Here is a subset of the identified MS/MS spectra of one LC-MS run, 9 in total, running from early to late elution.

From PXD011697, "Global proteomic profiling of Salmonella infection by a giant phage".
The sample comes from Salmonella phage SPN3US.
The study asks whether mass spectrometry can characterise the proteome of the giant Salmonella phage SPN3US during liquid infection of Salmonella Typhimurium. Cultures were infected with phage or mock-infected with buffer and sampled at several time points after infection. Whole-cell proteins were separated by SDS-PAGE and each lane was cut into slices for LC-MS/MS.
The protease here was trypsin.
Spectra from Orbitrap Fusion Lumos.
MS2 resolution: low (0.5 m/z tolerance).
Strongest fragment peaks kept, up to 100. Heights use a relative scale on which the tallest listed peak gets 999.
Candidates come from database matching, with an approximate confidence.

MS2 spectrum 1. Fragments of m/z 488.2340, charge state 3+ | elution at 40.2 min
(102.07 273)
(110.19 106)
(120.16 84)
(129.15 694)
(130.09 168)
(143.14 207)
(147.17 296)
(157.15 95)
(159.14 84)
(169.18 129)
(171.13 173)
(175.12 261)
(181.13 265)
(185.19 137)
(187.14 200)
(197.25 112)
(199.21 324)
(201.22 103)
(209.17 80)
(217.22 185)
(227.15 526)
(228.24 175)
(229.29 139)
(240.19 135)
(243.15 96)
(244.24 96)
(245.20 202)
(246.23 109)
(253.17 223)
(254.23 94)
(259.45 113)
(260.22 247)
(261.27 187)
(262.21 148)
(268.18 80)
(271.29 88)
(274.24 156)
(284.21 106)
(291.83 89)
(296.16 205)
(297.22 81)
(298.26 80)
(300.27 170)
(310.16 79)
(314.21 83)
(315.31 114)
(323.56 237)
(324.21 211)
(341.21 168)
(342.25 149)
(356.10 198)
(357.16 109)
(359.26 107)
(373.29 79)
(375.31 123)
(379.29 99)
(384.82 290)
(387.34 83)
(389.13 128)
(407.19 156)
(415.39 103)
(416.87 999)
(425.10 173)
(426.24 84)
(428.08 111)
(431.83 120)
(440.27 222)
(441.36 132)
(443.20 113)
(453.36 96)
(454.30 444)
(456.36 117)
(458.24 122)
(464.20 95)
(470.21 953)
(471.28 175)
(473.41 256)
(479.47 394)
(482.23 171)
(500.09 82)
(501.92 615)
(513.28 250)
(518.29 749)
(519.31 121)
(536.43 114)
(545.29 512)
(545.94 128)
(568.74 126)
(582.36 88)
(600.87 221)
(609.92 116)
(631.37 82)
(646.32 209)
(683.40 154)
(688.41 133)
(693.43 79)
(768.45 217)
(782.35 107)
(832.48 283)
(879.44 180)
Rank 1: EDESGIGEKPM(ox)VR
How sure: 0.99
Also possible: none
Labelled peaks:
416.87 y7++
518.29 y4 or b5
501.92 y9++
227.15 b2-H2O
545.29 y10++
832.48 y7
102.07 a1
175.12 y1
473.41 b9++ or y8++
646.32 y5
245.20 b2
274.24 y2
688.41 b7
609.92 y11++
443.20 b4-H2O
631.37 b6

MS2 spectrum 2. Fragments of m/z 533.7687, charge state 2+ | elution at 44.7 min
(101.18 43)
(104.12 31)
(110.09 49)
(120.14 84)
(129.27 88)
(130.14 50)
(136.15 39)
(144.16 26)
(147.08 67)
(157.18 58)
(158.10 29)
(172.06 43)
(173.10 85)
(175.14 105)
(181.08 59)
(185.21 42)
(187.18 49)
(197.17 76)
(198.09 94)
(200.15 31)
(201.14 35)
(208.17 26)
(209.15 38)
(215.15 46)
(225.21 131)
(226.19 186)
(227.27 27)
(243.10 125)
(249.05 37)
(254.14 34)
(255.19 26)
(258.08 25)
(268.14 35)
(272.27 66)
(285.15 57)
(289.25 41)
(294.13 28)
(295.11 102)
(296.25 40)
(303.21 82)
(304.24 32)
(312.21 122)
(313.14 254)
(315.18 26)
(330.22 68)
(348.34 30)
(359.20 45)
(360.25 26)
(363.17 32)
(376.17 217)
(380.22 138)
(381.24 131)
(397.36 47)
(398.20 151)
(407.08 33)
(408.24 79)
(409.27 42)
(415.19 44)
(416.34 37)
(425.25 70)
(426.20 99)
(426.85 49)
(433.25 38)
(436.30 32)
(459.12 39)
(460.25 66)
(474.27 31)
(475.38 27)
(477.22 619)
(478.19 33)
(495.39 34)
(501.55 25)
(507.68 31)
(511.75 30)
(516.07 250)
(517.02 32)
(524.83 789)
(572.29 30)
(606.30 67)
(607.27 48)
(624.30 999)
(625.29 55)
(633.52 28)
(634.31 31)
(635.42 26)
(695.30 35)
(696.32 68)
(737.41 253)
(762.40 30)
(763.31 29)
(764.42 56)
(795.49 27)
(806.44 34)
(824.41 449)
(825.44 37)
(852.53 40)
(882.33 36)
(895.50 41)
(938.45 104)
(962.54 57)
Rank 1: QNSLFTSNR
How sure: 0.99
Also possible: none
Labelled peaks:
624.30 y5
524.83 precursor-H2O++
477.22 y4
824.41 y7
313.14 b3-NH3
737.41 y6
376.17 y3
226.19 b2-NH3
225.21 b2-H2O
243.10 b2
312.21 b3-H2O
175.14 y1
938.45 y8
426.20 b4-NH3
120.14 immonium F
425.25 b4-H2O
330.22 b3
606.30 y5-H2O
460.25 y4-NH3
625.29 y5 13C
215.15 a2
359.20 y3-NH3
289.25 y2
825.44 y7 13C
806.44 y7-H2O
478.19 y4 13C
572.29 b5-H2O

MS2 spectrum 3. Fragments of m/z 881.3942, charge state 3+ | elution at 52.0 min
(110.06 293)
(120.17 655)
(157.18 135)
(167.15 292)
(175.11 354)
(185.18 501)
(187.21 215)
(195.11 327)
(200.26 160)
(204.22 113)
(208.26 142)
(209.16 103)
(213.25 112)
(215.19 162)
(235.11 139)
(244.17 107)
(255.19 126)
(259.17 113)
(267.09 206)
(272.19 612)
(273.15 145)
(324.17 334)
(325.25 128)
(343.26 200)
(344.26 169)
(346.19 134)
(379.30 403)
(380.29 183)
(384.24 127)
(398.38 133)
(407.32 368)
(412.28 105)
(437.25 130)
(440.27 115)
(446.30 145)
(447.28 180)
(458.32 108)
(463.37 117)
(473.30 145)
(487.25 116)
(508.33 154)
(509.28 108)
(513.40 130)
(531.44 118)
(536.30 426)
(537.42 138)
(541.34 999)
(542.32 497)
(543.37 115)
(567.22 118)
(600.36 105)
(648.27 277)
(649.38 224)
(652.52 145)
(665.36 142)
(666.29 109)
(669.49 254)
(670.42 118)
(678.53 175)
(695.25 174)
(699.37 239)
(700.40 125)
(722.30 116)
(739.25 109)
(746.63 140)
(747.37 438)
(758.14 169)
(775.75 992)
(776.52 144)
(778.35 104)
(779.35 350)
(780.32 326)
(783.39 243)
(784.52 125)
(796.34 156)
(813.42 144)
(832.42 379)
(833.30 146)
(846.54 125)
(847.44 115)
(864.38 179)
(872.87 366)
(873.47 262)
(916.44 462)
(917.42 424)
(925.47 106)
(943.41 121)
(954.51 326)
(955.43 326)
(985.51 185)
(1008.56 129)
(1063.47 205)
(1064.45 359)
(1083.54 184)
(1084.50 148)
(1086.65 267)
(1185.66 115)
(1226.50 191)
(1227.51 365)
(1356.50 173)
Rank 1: QPQDKDTM(ox)FAFSM(ox)EGNNQPTAPR
How sure: 0.90
Also possible: none
Labelled peaks:
541.34 y5
120.17 immonium F
272.19 y2
407.32 b7++
175.11 y1
954.51 y9
873.47 b15++
669.49 y6
783.39 y7
343.26 y3
1083.54 y10
796.34 b7-NH3
1084.50 y10 13C
813.42 b7
255.19 y2-NH3
784.52 y7 13C
943.41 b8-NH3
670.42 y6 13C

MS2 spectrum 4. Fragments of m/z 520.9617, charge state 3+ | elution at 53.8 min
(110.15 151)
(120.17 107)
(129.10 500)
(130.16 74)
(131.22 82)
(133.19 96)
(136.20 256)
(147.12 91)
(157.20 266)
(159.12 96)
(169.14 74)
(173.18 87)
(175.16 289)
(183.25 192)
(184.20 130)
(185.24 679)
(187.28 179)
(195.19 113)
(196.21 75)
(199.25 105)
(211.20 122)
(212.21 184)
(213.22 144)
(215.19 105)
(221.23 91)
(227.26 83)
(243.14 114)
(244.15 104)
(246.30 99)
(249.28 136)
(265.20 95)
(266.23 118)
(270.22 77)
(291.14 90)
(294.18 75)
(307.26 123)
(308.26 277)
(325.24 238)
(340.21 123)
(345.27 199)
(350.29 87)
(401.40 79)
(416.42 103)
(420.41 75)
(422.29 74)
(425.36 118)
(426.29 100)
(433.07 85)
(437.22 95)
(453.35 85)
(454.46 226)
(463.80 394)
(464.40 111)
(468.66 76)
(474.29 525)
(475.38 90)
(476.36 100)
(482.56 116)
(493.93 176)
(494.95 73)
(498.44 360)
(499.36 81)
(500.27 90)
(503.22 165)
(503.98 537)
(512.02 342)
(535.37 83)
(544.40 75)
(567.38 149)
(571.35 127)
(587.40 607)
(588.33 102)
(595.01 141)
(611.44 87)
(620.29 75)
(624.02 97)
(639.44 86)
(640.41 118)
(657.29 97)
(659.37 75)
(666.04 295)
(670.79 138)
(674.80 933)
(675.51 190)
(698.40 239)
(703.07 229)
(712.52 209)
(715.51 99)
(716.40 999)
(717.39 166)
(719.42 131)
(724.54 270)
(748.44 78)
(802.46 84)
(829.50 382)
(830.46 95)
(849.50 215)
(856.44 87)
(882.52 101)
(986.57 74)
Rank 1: LVC(cam)TTHHTIPLLR
How sure: 0.99
Also possible: none
Labelled peaks:
674.80 y11++
185.24 a2
474.29 b4
498.44 y4
175.16 y1
724.54 y12++
157.20 y1-H2O
849.50 b7 or y7
712.52 y6
345.27 a3
493.93 y8++
110.15 immonium H
595.01 y10++
425.36 b7++ or y7++
195.19 b2-H2O
416.42 b7-H2O++ or y7-H2O++
475.38 b4 13C
611.44 y5
499.36 y4 13C
401.40 y3
270.22 y2-H2O
544.40 y9++
986.57 y8

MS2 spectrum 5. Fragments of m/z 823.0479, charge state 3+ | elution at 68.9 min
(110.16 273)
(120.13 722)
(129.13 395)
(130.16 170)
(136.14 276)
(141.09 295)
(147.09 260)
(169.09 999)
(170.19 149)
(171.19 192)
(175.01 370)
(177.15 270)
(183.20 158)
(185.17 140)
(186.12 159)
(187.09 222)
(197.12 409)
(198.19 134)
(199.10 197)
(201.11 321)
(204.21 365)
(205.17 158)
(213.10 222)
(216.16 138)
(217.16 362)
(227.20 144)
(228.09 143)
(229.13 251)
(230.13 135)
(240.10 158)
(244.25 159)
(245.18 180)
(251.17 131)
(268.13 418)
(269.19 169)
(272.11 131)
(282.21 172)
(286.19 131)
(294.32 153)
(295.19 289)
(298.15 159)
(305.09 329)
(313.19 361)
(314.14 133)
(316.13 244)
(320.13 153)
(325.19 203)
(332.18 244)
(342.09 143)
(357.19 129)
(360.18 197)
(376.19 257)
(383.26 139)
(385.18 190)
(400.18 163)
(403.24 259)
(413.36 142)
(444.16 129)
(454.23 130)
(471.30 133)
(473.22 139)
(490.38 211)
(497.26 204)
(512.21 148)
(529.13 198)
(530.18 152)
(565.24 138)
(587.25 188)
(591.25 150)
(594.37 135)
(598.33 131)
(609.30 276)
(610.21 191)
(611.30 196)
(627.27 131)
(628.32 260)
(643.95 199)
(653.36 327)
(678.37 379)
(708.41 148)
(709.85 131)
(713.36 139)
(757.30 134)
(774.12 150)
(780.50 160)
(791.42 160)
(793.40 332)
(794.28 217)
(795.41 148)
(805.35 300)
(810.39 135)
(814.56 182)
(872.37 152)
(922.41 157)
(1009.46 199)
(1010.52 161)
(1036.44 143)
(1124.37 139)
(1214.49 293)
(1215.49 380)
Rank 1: VESPTNPFPAVGFDSEDSTNATGK
How sure: 0.99
Also possible: none
Labelled peaks:
120.13 immonium F
129.13 y1-H2O
678.37 y7
204.21 y2
793.40 y8
305.09 y3
201.11 a2
147.09 y1
628.32 b6
376.19 y4
229.13 b2
316.13 b3
187.09 y2-NH3
794.28 y8 13C
490.38 y5
1009.46 y10
611.30 b6-NH3
1010.52 y10 13C
298.15 b3-H2O
186.12 y2-H2O
922.41 y9
872.37 b8 or y17++
591.25 y6
473.22 y5-NH3

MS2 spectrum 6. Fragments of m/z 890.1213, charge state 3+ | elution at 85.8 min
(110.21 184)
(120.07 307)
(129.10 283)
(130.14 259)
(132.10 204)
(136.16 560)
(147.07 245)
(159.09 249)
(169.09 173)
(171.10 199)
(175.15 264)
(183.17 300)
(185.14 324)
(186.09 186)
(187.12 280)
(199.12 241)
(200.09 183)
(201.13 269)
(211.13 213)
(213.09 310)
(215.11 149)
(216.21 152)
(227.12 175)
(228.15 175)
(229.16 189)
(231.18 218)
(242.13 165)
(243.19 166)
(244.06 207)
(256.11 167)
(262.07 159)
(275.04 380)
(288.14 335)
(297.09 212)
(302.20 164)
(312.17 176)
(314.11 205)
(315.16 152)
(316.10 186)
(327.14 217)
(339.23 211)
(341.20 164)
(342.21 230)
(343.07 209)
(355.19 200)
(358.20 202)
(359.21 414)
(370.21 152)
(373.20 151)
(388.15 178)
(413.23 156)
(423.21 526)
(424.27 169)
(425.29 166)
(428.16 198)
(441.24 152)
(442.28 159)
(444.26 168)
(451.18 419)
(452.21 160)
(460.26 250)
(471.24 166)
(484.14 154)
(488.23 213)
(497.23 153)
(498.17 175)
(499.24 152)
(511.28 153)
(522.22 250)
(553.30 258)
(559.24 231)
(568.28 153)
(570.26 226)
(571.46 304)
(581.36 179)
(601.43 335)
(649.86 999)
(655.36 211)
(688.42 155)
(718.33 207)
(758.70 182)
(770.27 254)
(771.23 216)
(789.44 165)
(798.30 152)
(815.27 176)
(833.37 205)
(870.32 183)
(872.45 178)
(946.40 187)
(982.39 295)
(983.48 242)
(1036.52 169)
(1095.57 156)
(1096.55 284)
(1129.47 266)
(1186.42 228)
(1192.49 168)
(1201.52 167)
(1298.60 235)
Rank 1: NC(cam)IGAADLMLTPLPPATVDFHSSLK
How sure: 0.90
Also possible: none
Labelled peaks:
649.86 y12++
275.04 b2
601.43 y11++
120.07 immonium F
571.46 y5
147.07 y1
1298.60 y12
570.26 b6-NH3
718.33 y6
833.37 y7
946.40 b9
110.21 immonium H
388.15 b3
1201.52 y11
243.19 y2-NH3
798.30 b8-NH3
370.21 b3-H2O

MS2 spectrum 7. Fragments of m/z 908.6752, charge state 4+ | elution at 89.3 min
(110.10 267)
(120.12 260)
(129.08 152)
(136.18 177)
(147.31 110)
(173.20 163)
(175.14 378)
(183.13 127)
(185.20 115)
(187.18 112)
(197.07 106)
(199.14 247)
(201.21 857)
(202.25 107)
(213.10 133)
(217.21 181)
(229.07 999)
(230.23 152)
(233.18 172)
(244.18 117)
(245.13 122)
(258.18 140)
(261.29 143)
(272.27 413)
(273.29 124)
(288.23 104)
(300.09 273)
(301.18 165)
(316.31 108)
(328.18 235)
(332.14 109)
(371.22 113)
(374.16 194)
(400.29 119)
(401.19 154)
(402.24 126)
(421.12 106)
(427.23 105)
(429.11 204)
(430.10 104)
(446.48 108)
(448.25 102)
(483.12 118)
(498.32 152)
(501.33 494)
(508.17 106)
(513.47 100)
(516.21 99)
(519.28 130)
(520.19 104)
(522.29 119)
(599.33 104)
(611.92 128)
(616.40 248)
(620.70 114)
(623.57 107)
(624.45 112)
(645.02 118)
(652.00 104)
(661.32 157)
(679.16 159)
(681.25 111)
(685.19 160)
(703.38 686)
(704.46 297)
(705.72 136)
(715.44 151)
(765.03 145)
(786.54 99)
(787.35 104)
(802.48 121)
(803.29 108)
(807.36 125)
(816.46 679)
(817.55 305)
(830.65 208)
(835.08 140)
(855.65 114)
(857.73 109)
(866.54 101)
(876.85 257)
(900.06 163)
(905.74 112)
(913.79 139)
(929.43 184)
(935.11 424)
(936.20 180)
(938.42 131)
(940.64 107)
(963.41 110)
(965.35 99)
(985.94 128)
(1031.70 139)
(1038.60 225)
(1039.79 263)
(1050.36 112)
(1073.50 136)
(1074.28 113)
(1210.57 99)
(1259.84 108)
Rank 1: DLVPDSESYQEIFAQPHATDENDTLLSDTQPR
How sure: 0.90
Also possible: none
Labelled peaks:
229.07 b2
201.21 a2
703.38 y6
816.46 y7
501.33 y4
272.27 y2
175.14 y1
817.55 y7 13C
704.46 y6 13C
110.10 immonium H
120.12 immonium F
616.40 y5
328.18 b3
929.43 y8
136.18 immonium Y
400.29 y3
522.29 b5-H2O

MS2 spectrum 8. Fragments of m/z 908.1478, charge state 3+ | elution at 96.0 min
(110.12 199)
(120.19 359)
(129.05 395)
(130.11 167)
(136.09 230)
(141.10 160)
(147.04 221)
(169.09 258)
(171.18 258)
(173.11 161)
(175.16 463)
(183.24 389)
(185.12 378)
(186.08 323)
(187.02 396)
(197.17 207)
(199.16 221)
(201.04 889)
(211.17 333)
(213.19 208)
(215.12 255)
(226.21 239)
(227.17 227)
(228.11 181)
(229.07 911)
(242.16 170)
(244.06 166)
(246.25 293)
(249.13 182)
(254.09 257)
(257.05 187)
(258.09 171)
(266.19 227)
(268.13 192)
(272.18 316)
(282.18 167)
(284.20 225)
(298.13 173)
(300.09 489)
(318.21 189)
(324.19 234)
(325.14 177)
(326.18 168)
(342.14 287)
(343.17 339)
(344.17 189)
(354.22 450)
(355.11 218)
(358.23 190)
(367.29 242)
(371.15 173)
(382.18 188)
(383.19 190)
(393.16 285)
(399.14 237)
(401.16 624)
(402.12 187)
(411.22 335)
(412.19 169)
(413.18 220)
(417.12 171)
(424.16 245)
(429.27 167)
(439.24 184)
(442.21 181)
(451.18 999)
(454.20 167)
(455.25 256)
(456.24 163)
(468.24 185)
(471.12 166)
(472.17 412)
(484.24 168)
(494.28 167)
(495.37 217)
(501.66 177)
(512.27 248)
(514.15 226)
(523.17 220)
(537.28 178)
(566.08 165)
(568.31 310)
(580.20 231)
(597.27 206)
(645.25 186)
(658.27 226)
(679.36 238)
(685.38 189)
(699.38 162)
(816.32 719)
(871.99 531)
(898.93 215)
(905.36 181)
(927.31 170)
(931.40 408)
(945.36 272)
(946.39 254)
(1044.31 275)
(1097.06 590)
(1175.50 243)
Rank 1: EVISTPPAGKPPLFIMLDGTWPEAR
How sure: 0.99
Also possible: none
Labelled peaks:
229.07 b2
201.04 a2
816.32 y7
1097.06 y20++
871.99 y15++
175.16 y1
472.17 y4
931.40 y8
120.19 immonium F
411.22 b4-H2O
246.25 y2
342.14 b3
512.27 b5-H2O
1175.50 y10
324.19 b3-H2O
658.27 y5
454.20 y4-H2O
429.27 b4

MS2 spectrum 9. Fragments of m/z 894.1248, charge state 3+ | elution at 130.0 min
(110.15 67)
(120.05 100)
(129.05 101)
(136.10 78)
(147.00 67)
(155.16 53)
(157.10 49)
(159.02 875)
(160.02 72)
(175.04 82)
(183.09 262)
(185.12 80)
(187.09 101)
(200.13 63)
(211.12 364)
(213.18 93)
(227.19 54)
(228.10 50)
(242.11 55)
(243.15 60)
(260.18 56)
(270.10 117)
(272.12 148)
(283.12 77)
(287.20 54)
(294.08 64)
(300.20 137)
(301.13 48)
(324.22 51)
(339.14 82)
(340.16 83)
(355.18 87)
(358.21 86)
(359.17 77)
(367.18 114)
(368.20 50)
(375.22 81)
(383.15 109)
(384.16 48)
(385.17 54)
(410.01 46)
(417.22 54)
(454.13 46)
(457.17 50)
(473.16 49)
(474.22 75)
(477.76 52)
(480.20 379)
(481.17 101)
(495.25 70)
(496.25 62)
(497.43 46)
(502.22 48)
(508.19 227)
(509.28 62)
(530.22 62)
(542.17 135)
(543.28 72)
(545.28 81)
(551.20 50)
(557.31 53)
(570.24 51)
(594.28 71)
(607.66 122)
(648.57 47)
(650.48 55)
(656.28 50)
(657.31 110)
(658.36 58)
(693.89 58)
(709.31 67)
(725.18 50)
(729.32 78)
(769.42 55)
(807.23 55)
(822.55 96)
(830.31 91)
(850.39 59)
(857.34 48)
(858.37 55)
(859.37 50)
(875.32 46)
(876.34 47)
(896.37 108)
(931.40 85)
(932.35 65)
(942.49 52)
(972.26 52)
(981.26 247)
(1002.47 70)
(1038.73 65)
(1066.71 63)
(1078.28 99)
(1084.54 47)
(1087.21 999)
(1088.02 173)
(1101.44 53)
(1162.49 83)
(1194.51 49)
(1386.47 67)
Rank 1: (pyro)-QPLWPDGLFGSISHC(cam)ATTALAVISR
How sure: 0.99
Also possible: none
Labelled peaks:
1087.21 y21++
159.02 immonium W
480.20 a4
981.26 y19++
508.19 b4
896.37 y17++
120.05 immonium F
1078.28 y21-H2O++
822.55 y16++
830.31 y8
358.21 y3-NH3
931.40 y9
1162.49 y11
175.04 y1
545.28 y5
375.22 y3
729.32 y7
474.22 y4
1002.47 y10
110.15 immonium H
932.35 y9 13C
1038.73 y20++
294.08 a3
509.28 b4 13C
693.89 y13++
650.48 y12++
157.10 y1-H2O